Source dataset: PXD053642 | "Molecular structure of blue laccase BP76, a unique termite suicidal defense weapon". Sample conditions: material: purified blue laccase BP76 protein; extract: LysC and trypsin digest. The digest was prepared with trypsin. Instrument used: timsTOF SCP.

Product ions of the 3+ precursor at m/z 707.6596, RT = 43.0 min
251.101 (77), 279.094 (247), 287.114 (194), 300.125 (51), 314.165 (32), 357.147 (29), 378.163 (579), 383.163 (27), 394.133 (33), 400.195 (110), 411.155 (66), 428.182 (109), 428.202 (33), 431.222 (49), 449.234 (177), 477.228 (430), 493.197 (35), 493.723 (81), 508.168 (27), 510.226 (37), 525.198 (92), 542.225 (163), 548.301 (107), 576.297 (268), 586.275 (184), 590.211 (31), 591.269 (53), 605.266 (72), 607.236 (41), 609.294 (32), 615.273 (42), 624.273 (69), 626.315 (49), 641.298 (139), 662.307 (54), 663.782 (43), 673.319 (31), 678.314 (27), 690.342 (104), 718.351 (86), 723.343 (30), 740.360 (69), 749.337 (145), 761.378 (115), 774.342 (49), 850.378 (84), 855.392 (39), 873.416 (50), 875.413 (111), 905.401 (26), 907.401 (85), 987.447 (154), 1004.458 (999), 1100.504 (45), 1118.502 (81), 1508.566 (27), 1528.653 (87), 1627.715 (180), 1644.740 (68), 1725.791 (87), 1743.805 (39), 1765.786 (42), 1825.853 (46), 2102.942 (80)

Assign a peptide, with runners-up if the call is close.
YDVVVNANQNPGTYWIHM, confident

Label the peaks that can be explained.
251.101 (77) a(2), 279.094 (247) b(2), 287.114 (194) y(2), 300.125 (51) internal NAN, 314.165 (32) internal DVV, 357.147 (29) internal NQN, 378.163 (579) b(3), 383.163 (27) n/a, 394.133 (33) n/a, 400.195 (110) y(3), 411.155 (66) n/a, 428.182 (109) internal NANQ, 428.202 (33) n/a, 431.222 (49) n/a, 449.234 (177) a(4), 477.228 (430) b(4), 493.197 (35) n/a, 493.723 (81) y(8)-H2O++, 508.168 (27) n/a, 510.226 (37) n/a, 525.198 (92) n/a, 542.225 (163) n/a, 548.301 (107) a(5), 576.297 (268) b(5), 586.275 (184) y(4), 590.211 (31) n/a, 591.269 (53) n/a, 605.266 (72) internal PGTYW, 607.236 (41) n/a, 609.294 (32) n/a, 615.273 (42) y(10)-NH3++, 624.273 (69) n/a, 626.315 (49) n/a, 641.298 (139) n/a, 662.307 (54) n/a, 663.782 (43) n/a, 673.319 (31) b(6)-NH3, 678.314 (27) n/a, 690.342 (104) b(6), 718.351 (86) internal PGTYWI, 723.343 (30) n/a, 740.360 (69) n/a, 749.337 (145) y(5), 761.378 (115) b(7), 774.342 (49) n/a, 850.378 (84) y(6), 855.392 (39) n/a, 873.416 (50) n/a, 875.413 (111) b(8), 905.401 (26) n/a, 907.401 (85) y(7), 987.447 (154) n/a, 1004.458 (999) y(8), 1100.504 (45) b(10)-NH3, 1118.502 (81) y(9), 1508.566 (27) n/a, 1528.653 (87) y(13)-NH3, 1627.715 (180) y(14)-NH3, 1644.740 (68) y(14), 1725.791 (87) y(15)-H2O, 1743.805 (39) y(15), 1765.786 (42) n/a, 1825.853 (46) y(16)-NH3, 2102.942 (80) n/a

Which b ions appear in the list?
b2, b3, b4, b5, b6, b7 and b8.

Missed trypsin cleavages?
Zero missed sites.

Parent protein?
Laccase BP76 (A0A0S3AND7), residues 332 to 349.